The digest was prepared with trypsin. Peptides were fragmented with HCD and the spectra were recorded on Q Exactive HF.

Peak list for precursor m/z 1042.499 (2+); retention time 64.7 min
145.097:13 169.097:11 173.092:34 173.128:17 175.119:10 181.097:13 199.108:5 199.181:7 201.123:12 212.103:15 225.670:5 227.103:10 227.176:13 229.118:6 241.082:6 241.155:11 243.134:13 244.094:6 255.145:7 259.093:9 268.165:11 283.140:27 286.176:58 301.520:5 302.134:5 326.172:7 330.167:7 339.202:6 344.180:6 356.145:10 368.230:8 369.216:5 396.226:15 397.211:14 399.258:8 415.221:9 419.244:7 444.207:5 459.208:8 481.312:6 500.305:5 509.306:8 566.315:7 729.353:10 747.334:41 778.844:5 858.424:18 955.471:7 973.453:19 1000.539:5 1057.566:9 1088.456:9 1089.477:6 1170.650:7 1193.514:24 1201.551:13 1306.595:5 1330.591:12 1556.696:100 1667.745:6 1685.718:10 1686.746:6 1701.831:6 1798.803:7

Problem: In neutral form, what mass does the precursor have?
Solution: Result 2082.983 Da; calc: (m/z − 1.00728) × 2.

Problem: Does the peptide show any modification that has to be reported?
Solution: No, there is none to report.

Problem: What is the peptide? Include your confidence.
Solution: TAILEPEELDDEYFMLR
How sure: 0.99
Other contenders: none close

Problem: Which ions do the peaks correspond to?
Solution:
175.12,y1 +R
419.24,y3 +ML
566.32,y4 +F
858.42,y6 +EY
973.45,y7 +D
1088.46,y8 +D
1201.55,y9 +L
1330.59,y10 +E
1556.70,y12 +PE
778.84,y12++
1685.72,y13 +E
1798.80,y14 +L
173.09,b2 +TA
286.18,b3 +I
399.26,b4 +L
1667.75,y13-H2O
268.17,b3-H2O
145.10,a2
199.11,int EP-CO
199.18,int IL-CO
201.12,int LD-CO
227.10,int EP
227.18,int IL
229.12,int LD
241.08,int EE-H2O
243.13,int LE
259.09,int EE
356.15,int EPE

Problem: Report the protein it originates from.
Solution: assimilatory sulfite reductase (ferredoxin) (OGH68_29635, A0ABY6IDX9), residues 92 to 108 (not unique: other genes encoding it, 1).

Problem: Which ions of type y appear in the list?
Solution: y1, y3, y4, y6, y7, y8, y9, y10, y12, y13 and y14.

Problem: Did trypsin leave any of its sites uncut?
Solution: No missed cleavages.

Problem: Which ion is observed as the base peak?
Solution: m/z 1556.696, ion y12, the last 12 residues (PEELDDEYFMLR), charge 1+.